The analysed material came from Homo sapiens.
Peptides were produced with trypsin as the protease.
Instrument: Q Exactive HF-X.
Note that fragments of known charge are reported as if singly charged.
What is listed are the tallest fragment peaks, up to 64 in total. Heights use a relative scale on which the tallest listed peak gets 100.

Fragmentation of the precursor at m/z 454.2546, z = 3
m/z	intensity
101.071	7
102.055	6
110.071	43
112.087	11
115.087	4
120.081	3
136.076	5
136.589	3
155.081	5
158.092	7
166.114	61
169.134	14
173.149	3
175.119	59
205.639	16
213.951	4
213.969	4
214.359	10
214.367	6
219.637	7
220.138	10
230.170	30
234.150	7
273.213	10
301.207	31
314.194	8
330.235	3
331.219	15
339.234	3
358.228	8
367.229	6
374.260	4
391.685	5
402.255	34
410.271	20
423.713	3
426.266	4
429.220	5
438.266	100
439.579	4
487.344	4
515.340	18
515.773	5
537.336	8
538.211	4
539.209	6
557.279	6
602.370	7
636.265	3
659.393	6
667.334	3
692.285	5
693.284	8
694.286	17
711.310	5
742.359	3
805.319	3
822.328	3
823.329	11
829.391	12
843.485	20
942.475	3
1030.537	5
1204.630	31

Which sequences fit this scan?
[TMT6plex]-TALSGQQDRR 0.99

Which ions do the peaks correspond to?
y1 at 175.12; y2++ at 166.11; y7++ at 423.71; y9++ at 515.77; b1 at 331.22; b2 at 402.26; b3 at 515.34; b4 at 602.37; b5 at 659.39; b8 at 1030.54; y1-NH3 at 158.09; y2-NH3 at 314.19; y3-NH3 at 429.22; y4-NH3 at 557.28; y6-NH3 at 742.36; y7-NH3 at 829.39; y8-NH3 at 942.48; a2 at 374.26; a3 at 487.34; immonium Q at 101.07; immonium R-NH3 at 112.09; whole tag at 230.17

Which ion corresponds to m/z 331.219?
For m/z 331.219, the assignment is b1: the first residue (T), charge 1+.